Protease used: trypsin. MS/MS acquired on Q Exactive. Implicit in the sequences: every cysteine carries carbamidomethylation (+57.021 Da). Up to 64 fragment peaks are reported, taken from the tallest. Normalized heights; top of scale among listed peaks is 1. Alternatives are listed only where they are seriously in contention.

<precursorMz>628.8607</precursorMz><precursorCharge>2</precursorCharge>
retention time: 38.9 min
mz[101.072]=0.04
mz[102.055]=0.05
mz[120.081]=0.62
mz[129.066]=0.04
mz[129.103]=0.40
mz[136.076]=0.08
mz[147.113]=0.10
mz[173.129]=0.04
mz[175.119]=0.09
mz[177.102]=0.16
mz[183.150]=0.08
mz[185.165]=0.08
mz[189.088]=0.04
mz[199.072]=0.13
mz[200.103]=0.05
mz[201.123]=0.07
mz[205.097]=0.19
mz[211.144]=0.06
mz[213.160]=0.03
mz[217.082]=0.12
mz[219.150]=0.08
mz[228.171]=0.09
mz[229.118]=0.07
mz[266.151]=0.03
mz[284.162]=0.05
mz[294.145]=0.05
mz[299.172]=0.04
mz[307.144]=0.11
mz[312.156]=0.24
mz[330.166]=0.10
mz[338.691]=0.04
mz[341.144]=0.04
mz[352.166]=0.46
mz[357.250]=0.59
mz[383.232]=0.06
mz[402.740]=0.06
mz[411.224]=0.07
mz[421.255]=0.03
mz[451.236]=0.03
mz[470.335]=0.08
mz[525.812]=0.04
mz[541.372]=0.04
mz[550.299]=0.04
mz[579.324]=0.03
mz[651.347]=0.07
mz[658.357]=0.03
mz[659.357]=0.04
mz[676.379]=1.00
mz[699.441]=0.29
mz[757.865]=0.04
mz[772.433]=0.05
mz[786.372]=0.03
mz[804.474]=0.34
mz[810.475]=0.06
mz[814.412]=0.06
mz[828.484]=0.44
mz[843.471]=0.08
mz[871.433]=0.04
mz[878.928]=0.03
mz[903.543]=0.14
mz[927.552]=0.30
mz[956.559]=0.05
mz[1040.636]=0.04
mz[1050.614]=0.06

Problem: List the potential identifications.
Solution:
1. ESIVEASALPIK (99%)

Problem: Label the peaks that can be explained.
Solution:
| m/z | ion |
|---|---|
| 102.055 | a(1) |
| 129.103 | y(1)-H2O |
| 147.113 | y(1) |
| 189.088 | a(2) |
| 199.072 | b(2)-H2O |
| 217.082 | b(2) |
| 312.156 | b(3)-H2O |
| 330.166 | b(3) |
| 357.250 | y(3) |
| 411.224 | b(4)-H2O |
| 470.335 | y(4) |
| 541.372 | y(5) |
| 699.441 | y(7) |
| 810.475 | y(8)-H2O |
| 828.484 | y(8) |
| 927.552 | y(9) |
| 1040.636 | y(10) |

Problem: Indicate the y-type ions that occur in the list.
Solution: y1, y3, y4, y5, y7, y8, y9 and y10.

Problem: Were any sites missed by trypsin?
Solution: There are none.